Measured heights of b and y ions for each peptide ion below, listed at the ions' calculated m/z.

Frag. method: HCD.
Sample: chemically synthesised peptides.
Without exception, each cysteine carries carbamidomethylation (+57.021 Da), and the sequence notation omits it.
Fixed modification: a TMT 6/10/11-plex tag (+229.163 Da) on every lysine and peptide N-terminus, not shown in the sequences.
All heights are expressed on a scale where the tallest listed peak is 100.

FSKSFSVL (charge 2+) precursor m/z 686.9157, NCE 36
231.170 = 5 <y2>, 377.239 = 11 <b1>, 454.784 = 15 <b4(2+)>
455.284 = 5 <y6(2+)>, 464.271 = 5 <b2>, 465.271 = 1 <y4>
528.318 = 35 <b5(2+)>, 571.834 = 100 <b6(2+)>, 621.368 = 45 <b7(2+)>
908.561 = 1 <b4>, 909.561 = 3 <y6>, 996.593 = 9 <y7>
1055.629 = 1 <b5>, 1142.661 = 2 <b6>

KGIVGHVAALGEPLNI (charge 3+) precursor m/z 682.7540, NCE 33
132.102 = 6 <y1>, 246.145 = 78 <y2>, 294.218 = 2 <b1(2+)>
359.229 = 5 <y3>, 379.270 = 3 <b3(2+)>, 428.805 = 4 <b4(2+)>
456.282 = 62 <y4>, 525.845 = 70 <b6(2+)>, 575.379 = 59 <b7(2+)>
587.428 = 2 <b1>, 610.898 = 74 <b8(2+)>, 646.416 = 100 <b9(2+)>
702.958 = 49 <b10(2+)>, 731.469 = 32 <b11(2+)>, 757.534 = 2 <b3>
795.990 = 100 <b12(2+)>, 844.517 = 8 <b13(2+)>, 856.602 = 3 <b4>
901.059 = 7 <b14(2+)>, 913.624 = 2 <b5>, 958.080 = 2 <b15(2+)>
1050.682 = 2 <b6>, 1149.751 = 1 <b7>

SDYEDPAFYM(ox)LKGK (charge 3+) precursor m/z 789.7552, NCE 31
317.202 = 6 <b1>, 376.276 = 10 <y1>, 395.781 = 5 <y3(2+)>
432.229 = 25 <b2>, 433.297 = 17 <y2>, 452.323 = 7 <y4(2+)>
525.841 = 5 <y5(2+)>, 595.292 = 4 <b3>, 607.373 = 4 <y6(2+)>
680.907 = 6 <y7(2+)>, 724.335 = 7 <b4>, 764.952 = 70 <y9(2+)>
822.465 = 3 <y10(2+)>, 839.362 = 100 <b5>, 886.987 = 3 <y11(2+)>
903.639 = 6 <y4>, 967.984 = 7 <b12(2+)>, 968.518 = 11 <y12(2+)>
1007.452 = 14 <b7>, 1026.032 = 3 <y13(2+)>, 1050.675 = 3 <y5>
1154.520 = 9 <b8>, 1213.738 = 2 <y6>, 1317.584 = 4 <b9>

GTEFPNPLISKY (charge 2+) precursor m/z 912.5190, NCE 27
287.192 = 6 <b1>, 388.239 = 9 <b2>, 517.282 = 56 <b3>
539.339 = 14 <y2>, 580.847 = 2 <y8(2+)>, 626.371 = 64 <y3>
654.382 = 4 <y9(2+)>, 664.350 = 100 <b4>, 739.455 = 20 <y4>
761.403 = 5 <b5>, 821.982 = 95 <b11(2+)>, 852.539 = 5 <y5>
875.446 = 48 <b6>, 949.592 = 54 <y6>, 972.499 = 3 <b7>
1085.583 = 21 <b8>, 1160.688 = 95 <y8>, 1198.667 = 41 <b9>
1285.699 = 8 <b10>, 1307.756 = 30 <y9>, 1537.846 = 5 <y11>

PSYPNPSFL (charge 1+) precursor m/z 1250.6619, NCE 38
279.170 = 9 <y2>, 327.223 = 4 <b1>, 366.202 = 2 <y3>
414.255 = 100 <b2>, 463.255 = 13 <y4>, 577.318 = 64 <b3>
674.371 = 7 <b4>, 788.414 = 28 <b5>, 885.467 = 2 <b6>
972.499 = 2 <b7>

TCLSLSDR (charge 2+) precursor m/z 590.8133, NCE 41
175.119 = 100 <y1>, 290.146 = 6 <y2>, 331.218 = 13 <b1>
377.178 = 6 <y3>, 490.262 = 6 <y4>, 491.249 = 37 <b2>
577.294 = 10 <y5>, 604.333 = 23 <b3>, 690.378 = 10 <y6>
691.365 = 45 <b4>, 804.449 = 10 <b5>, 850.409 = 13 <y7>
891.481 = 5 <b6>, 1006.508 = 16 <b7>